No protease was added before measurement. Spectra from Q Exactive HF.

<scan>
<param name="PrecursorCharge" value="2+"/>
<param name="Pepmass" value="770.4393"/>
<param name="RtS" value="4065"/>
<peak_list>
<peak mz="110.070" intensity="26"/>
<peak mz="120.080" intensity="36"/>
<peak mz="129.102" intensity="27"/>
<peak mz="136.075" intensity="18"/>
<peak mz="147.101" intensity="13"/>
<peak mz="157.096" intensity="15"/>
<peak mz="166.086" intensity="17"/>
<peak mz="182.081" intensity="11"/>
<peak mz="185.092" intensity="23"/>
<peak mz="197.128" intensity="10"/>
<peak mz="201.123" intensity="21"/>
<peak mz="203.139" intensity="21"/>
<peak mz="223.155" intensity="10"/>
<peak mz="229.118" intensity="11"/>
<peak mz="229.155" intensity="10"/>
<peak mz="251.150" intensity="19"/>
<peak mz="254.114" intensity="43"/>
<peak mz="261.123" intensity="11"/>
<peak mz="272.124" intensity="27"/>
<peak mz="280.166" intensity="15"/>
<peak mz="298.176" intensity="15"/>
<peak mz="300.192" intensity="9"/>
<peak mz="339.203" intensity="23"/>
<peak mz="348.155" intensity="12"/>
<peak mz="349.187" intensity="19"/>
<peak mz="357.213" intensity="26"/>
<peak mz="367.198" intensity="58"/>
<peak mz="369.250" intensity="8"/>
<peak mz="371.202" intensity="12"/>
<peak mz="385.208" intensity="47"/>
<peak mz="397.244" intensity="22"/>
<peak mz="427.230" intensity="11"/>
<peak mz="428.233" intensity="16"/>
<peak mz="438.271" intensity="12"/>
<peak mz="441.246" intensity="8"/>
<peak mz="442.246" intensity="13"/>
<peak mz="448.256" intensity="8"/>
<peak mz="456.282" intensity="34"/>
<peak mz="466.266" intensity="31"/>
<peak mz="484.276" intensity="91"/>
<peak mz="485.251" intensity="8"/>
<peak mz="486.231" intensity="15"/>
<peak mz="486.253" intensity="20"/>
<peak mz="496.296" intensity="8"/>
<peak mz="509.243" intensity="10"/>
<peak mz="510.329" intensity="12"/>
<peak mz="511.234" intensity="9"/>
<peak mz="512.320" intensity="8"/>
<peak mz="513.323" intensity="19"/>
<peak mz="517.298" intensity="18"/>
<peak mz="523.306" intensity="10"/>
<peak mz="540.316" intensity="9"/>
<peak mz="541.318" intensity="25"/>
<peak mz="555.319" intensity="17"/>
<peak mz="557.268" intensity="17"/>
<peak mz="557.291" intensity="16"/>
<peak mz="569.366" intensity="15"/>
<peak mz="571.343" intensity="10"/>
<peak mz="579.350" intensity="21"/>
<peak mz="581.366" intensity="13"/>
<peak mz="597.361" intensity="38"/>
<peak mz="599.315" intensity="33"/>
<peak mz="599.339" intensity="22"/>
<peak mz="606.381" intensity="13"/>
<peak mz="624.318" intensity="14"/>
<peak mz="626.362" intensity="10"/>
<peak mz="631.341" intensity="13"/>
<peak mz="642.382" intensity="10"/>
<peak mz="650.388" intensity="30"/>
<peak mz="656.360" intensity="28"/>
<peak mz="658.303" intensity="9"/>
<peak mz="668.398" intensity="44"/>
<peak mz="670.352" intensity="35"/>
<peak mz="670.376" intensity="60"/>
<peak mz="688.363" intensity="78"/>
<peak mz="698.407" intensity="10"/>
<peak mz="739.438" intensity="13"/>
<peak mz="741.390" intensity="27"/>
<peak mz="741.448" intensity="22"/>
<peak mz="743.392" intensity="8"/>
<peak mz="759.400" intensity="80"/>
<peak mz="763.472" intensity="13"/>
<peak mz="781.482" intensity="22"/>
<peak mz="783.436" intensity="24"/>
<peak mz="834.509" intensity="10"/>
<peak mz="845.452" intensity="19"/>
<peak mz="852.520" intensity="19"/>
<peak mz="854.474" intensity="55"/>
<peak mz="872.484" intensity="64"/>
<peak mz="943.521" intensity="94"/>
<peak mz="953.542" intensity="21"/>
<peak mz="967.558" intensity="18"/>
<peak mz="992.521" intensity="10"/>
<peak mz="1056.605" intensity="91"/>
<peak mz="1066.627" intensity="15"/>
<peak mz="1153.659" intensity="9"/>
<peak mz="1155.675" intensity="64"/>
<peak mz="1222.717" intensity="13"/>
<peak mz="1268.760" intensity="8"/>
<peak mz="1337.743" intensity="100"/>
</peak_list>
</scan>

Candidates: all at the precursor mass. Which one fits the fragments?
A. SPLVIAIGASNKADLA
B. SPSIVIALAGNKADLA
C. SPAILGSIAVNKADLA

The answer is B. How many b and y ions match? 10 for A, 20 for B and 8 for C.

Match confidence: 99%
Assigned peaks: 157.096 (a(2)), 185.092 (b(2)), 201.123 (int SI), 203.139 (y(2)), 229.118 (int DL), 254.114 (b(3)-H2O), 272.124 (b(3)), 280.166 (int PSI-H2O), 298.176 (int PSI), 300.192 (int SIV), 357.213 (a(4)), 367.198 (b(4)-H2O), 369.250 (int IALA), 371.202 (y(8)-H2O 2+), 385.208 (b(4)), 397.244 (int PSIV), 428.233 (y(9)-NH3 2+), 456.282 (a(5)), 466.266 (b(5)-H2O), 484.276 (b(5)), 510.329 (int PSIVI), 517.298 (y(5)), 569.366 (a(6)), 579.350 (b(6)-H2O), 581.366 (int PSIVIA), 597.361 (b(6)), 631.341 (y(6)), 650.388 (b(7)-H2O), 668.398 (b(7)), 670.352 (y(7)-H2O), 688.363 (y(7)), 741.390 (y(8)-H2O), 759.400 (y(8)), 763.472 (b(8)-H2O), 781.482 (b(8)), 834.509 (b(9)-H2O), 852.520 (b(9)), 854.474 (y(9)-H2O), 872.484 (y(9)), 943.521 (y(10)), 1056.605 (y(11)), 1155.675 (y(12)), 1222.717 (b(13)), 1268.760 (y(13)), 1337.743 (b(14))